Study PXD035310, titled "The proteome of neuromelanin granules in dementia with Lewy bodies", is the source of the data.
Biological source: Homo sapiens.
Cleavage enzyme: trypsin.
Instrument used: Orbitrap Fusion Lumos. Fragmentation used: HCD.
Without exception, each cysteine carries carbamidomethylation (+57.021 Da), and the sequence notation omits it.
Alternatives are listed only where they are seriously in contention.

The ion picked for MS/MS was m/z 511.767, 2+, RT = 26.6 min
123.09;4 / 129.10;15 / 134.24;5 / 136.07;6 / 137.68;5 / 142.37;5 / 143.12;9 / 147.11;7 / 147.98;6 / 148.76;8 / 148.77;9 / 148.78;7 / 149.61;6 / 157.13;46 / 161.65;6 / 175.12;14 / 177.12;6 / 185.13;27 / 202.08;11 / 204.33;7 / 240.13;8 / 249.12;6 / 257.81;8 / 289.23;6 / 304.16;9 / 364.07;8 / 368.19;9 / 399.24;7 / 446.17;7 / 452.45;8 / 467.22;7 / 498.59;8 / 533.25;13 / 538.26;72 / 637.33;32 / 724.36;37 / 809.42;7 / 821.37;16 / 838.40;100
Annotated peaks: y1 +R at 175.12 | y2 +E at 304.16 | y3 +Y at 467.22 | y4 +A at 538.26 | y5 +V at 637.33 | y6 +S at 724.36 | y7 +N at 838.40 | b2 +AL at 185.13 | y7-NH3 at 821.37 | b4-H2O at 368.19 | a2 at 157.13 | int NS at 202.08 | immonium Y at 136.07
What it could be:
- ALNSVAYER (0.99)
Mods: none | Calculated mass: 1021.5193 Da | Explained intensity: 67% | Taxon: Homo sapiens | Observed mass: 1021.519 Da